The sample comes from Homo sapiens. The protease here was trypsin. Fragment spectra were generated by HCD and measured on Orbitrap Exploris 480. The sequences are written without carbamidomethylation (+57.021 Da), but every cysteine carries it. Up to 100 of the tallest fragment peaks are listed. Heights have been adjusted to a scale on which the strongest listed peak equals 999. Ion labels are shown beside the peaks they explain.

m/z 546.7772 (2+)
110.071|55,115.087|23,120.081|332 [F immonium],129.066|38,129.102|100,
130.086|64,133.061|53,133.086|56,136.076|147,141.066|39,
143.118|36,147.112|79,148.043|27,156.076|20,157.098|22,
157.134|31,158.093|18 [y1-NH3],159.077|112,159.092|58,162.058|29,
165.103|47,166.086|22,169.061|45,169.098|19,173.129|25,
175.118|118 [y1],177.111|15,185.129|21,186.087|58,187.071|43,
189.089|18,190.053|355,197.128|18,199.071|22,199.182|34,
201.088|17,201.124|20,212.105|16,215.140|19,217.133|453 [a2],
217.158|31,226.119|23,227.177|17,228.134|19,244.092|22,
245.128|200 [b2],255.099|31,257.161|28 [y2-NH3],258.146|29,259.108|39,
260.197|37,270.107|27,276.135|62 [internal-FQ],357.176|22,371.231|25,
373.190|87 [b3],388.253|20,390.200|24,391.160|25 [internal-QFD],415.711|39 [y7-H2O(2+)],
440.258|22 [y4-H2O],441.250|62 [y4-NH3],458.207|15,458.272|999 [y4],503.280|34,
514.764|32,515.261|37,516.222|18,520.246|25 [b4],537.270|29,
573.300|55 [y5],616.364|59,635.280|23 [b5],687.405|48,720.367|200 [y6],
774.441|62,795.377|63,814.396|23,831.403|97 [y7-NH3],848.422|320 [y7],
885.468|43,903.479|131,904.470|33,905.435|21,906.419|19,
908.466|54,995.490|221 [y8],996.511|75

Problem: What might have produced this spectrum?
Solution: PFQFDPSVR
Assignment confidence: 99%

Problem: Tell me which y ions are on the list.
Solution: y1, y4, y5, y6, y7 and y8.

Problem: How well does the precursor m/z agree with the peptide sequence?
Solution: Error in ppm: -0.1 (calculated m/z 546.7773).

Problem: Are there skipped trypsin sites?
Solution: No missed sites.

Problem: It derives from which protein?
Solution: Extracellular matrix organizing protein FRAS1 (FRAS1, Q86XX4), residues 3409 to 3417.